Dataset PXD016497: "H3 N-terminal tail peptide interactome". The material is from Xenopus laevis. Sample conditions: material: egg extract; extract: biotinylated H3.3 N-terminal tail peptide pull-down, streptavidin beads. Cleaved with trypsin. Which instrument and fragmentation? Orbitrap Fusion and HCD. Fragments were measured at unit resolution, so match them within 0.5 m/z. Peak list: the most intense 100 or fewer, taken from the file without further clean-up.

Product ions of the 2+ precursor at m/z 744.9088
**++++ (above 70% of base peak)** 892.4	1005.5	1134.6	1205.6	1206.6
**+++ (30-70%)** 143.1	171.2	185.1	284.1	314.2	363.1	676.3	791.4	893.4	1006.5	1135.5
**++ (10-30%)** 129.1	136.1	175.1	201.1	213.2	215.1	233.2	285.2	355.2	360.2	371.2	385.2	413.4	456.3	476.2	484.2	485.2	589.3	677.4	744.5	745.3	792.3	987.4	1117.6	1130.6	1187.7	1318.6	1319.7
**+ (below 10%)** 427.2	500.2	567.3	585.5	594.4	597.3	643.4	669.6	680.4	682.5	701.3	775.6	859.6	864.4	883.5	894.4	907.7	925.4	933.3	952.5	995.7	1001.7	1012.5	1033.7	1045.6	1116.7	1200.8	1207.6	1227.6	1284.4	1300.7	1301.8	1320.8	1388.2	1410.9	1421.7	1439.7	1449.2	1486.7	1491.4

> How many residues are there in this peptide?
Peptide length = 14 residues.

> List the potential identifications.
AVIAELTDSLLGMR [99%]

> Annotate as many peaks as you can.
y11 1205.6
y8 892.4
y9 1005.5
y10 1134.6
y11 isotope 1206.6
b2 171.2
b3 284.1
y8 isotope 893.4
y6 676.3
y10 isotope 1135.5
y9 isotope 1006.5
y7 791.4
a2 143.1
y3 363.1
b5 484.2
y4 476.2
y6 isotope 677.4
y1 175.1
y7 isotope 792.3
b4 355.2
y12 1318.6
y5 589.3
y11-H2O 1187.7
y10-NH3 1117.6
y9-H2O 987.4
a5 456.3
y11-H2O^2+ 594.4
b7-H2O 680.4
b6 597.3
y12-NH3 1301.8
y12-H2O 1300.7

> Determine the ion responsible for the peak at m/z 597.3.
The peak at m/z 597.3 comes from b6, that is, the first 6 residues (AVIAEL), charge 1+.